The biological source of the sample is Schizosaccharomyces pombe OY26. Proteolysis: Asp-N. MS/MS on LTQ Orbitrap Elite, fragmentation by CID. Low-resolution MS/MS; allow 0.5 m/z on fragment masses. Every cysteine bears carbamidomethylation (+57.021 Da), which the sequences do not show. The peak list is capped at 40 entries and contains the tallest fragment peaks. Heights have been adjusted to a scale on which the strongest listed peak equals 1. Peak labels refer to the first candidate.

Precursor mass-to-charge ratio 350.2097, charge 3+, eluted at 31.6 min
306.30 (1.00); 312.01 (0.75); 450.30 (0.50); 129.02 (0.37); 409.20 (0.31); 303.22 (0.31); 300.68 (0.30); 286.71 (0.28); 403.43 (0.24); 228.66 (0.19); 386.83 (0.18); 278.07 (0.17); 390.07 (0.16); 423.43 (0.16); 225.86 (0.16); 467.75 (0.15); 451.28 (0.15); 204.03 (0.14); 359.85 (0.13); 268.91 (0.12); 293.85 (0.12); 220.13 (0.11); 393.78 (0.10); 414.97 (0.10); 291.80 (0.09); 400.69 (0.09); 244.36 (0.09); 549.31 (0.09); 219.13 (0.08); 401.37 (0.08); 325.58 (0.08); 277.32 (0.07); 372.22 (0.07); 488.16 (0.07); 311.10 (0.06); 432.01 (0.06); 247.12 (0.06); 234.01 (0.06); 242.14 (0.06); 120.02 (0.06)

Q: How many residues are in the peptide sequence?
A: It contains 9 residues.

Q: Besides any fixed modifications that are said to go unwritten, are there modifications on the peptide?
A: No reportable modification.

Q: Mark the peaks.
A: 120.02 -> immonium F, 204.03 -> y2, 225.86 -> y4^2, 300.68 -> b5^2, 303.22 -> y3, 312.01 -> y8^3, 372.22 -> b3, 403.43 -> y7^2, 423.43 -> b7^2, 450.30 -> y4, 451.28 -> y4+i, 467.75 -> y8^2, 549.31 -> y5

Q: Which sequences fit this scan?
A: DKKQVFVKG [firm, 99%]

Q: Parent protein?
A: Sterol 24-C-methyltransferase erg6 (erg6, O14321), residues 173 to 181.

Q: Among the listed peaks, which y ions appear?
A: y2, y3, y4, y5, y7 and y8.

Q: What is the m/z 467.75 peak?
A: Ion y8^2 is the peak at m/z 467.75: the last 8 residues (KKQVFVKG), charge 2+.